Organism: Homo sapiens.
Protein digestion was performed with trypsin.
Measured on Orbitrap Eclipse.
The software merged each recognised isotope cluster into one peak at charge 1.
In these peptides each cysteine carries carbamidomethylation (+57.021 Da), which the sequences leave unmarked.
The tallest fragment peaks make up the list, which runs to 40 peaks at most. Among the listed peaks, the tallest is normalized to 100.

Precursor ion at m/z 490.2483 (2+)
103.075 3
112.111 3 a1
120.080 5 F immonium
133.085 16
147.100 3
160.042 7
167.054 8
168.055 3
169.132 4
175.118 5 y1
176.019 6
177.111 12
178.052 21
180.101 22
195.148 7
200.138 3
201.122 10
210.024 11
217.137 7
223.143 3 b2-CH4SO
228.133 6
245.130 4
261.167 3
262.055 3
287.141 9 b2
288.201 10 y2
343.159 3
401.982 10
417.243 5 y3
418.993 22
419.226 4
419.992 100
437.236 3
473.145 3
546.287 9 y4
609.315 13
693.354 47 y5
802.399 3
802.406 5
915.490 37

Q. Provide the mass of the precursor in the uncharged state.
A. First m/z − 1.00728, then × 2: 978.482 Da.

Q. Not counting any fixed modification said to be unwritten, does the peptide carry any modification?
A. Reportable modification: yes; an acetaldehyde adduct on the N-terminus and oxidation on M2.

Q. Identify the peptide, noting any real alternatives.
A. [Delta:H(2)C(2)]-LM[Oxidation]FEELR [highly likely]